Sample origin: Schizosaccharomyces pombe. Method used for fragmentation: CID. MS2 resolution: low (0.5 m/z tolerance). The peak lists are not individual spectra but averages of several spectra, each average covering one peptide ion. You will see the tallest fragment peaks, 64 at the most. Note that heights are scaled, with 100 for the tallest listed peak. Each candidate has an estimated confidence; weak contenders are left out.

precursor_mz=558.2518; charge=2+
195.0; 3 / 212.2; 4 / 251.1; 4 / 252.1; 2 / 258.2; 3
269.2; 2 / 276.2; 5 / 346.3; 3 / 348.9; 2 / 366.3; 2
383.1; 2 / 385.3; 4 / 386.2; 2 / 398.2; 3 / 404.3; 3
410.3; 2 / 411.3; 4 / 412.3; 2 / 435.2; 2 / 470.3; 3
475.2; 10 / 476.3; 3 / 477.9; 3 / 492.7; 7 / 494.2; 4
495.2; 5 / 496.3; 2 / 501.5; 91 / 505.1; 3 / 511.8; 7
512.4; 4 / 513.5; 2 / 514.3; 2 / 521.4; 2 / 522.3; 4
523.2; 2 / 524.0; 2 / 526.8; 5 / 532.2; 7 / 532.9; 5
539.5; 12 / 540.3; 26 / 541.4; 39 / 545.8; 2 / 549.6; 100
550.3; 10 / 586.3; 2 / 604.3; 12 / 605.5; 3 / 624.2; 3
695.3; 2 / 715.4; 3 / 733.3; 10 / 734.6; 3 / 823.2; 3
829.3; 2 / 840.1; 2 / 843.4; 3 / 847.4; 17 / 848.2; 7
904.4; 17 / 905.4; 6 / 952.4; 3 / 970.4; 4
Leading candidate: NPGNEEAQEK
Confidence: almost certain
Elemental formula: C44H70N14O20 | Calculated mass: 1114.4891 Da | Intensity explained: 61% | Bond coverage: 8 of 9
Fragment assignments: 549.6 is precursor-H2O²⁺; 501.5 is y9²⁺; 904.4 is y8; 847.4 is y7; 604.3 is y5; 733.3 is y6; 475.2 is y4; 905.4 is y8 isotope; 495.2 is b5-NH3; 276.2 is y2; 212.2 is b2; 494.2 is b5-H2O; 251.1 is b3-H2O; 258.2 is y2-H2O; 404.3 is y3; 715.4 is y6-H2O; 476.3 is y4 isotope; 624.2 is b6-NH3; 195.0 is b2-NH3; 952.4 is b9-NH3; 269.2 is b3; 695.3 is b7-NH3; 586.3 is y5-H2O; 496.3 is b5-NH3 isotope